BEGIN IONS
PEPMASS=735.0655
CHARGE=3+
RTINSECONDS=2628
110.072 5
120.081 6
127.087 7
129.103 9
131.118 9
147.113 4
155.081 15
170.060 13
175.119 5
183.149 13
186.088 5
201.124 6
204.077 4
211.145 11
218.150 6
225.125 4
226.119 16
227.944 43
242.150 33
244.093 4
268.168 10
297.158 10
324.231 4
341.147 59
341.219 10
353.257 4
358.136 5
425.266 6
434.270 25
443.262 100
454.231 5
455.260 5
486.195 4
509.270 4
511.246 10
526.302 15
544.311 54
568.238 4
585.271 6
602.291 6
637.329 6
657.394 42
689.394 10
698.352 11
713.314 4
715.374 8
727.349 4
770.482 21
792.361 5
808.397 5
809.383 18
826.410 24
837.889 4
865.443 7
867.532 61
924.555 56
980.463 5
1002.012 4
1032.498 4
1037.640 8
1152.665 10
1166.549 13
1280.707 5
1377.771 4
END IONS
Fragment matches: 147.113: y1 +K; 218.150: y2 +A; 443.262: y4 +PQ; 544.311: y5 +T; 657.394: y6 +I; 770.482: y7 +L; 867.532: y8 +P; 434.270: y8^2; 924.555: y9 +G; 1037.640: y10 +L; 1152.665: y11 +D; 1377.771: y14 +PGA; 689.394: y14^2; 242.150: b2 +LQ; 341.219: b3 +V; 455.260: b4 +N; 526.302: b5 +A; 698.352: b7 +GD; 826.410: b8 +Q; 1166.549: b12; 129.103: y1-18; 201.124: y2-17; 425.266: y8-18^2; 225.125: b2-17; 509.270: b5-17; 808.397: b8-18; 809.383: b8-17; 127.087: int PG-28; 155.081: int PG; 183.149: int PL-28; 186.088: int NA; 211.145: int PL; 226.119: int QP; 244.093: int DQ; 268.168: int LGP; 297.158: int PQA; 324.231: int PLI; 341.147: int DQP; 358.136: int NAGD; 454.231: int PGADL
Possible sequences:
* LQVNAGDQPGADLGPLITPQAK (confidence 99%)
Chemical formula: C96H159N27O32
Calculated monoisotopic mass: 2202.1644 Da
Error: +4.6 ppm
Explained intensity: 80%
Bonds covered: 16 of 21
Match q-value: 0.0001
Neutral mass: 2202.175 Da

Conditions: Organisms in this study: Mus musculus and Heterocephalus glaber. The sample: extract: in-gel tryptic digest. Protein cleavage by trypsin. MS2 spectra: HCD, acquired on Orbitrap Exploris 480.